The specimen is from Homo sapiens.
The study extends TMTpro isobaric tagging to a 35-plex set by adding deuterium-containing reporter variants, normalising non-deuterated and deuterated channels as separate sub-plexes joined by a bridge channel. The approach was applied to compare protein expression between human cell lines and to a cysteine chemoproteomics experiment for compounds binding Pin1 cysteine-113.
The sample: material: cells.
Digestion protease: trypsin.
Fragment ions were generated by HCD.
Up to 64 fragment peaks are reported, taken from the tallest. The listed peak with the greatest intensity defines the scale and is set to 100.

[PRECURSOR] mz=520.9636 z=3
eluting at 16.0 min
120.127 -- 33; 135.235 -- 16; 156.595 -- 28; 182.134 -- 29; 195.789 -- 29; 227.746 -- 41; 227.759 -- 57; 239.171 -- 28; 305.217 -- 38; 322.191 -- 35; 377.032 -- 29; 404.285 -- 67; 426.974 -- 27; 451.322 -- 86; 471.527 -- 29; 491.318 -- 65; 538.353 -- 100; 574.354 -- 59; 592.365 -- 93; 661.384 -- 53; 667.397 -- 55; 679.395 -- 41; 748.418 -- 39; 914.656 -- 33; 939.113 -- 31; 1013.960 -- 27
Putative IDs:
1. [TMTpro]-VSTSSQESK[TMTpro] | 0.99
PTMs: a TMTpro tag on the N-terminus and a TMTpro tag on K9 | Theoretical neutral mass: 1559.8652 Da | Mass error: +2.4 ppm | Share of listed intensity explained: 60% | Bond coverage: 7 of 8 | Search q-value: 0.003 | Protein's organism: Homo sapiens | Order not fixed by the main ion series: S5-Q6
Fragment ions: 451.32 y1 | 538.35 y2 | 667.40 y3 | 404.29 b1 | 491.32 b2 | 592.37 b3 | 679.40 b4 | 574.35 b3-H2O | 661.38 b4-H2O | 748.42 b5-H2O | 305.22 cleaved tag